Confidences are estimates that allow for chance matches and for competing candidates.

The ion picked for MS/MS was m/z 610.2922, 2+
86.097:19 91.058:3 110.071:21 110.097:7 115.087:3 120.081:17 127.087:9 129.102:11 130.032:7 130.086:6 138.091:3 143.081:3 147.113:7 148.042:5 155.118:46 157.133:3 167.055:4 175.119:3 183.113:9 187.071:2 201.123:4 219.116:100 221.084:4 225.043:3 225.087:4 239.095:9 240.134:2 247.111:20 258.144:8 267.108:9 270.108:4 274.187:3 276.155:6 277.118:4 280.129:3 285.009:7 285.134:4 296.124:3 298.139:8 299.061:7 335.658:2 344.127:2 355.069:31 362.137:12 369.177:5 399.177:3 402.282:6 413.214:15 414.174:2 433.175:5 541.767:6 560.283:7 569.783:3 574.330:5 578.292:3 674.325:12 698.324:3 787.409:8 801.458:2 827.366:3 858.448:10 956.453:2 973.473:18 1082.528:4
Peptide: M[+15.9949]VDALNFHEK
Estimated probability: 99%
Modified residues: oxidation on M1 | Calculated mass: 1218.5703 Da | Intensity explained: 62% | Bonds covered: 8 of 9 | Taxon: Aliivibrio salmonicida | Precursor neutral mass: 1218.570 Da
Annotation: y1 (147.113); y2 (276.155); y3 (413.214); y4 (560.283); y5 (674.325); y6 (787.409); y7 (858.448); y8 (973.473); b2 (247.111); b3 (362.137); b4 (433.175); y1-H2O (129.102); y1-NH3 (130.086); y2-H2O (258.144); y8-NH3 (956.453); b2-CH4SO (183.113); b3-CH4SO (298.139); b3-H2O (344.127); b4-CH4SO (369.177); a2 (219.116); parent-CH4SO++ (578.292); int. DA (187.071); int. HE (267.108); int. FH (285.134); int. NFH (399.177); int. FHE (414.174); imm L/I (86.097); imm H (110.071); imm F (120.081)

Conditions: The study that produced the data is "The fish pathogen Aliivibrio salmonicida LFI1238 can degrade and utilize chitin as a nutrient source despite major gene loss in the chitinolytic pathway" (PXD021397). Material from Aliivibrio salmonicida LFI1238 was analysed. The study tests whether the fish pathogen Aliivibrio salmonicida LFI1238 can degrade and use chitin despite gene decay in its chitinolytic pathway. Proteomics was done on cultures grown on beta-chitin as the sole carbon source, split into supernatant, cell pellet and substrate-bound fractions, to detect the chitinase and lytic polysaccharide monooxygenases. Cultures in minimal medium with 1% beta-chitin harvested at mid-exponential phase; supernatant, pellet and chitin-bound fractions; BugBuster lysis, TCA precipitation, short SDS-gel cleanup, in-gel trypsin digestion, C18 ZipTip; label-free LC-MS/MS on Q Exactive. Experimental condition: strain: LFI1238; medium: minimal medium with 1% beta-chitin as sole carbon source; time: mid-exponential phase. Digestion was done with trypsin. Spectra from Q Exactive, fragmentation method HCD.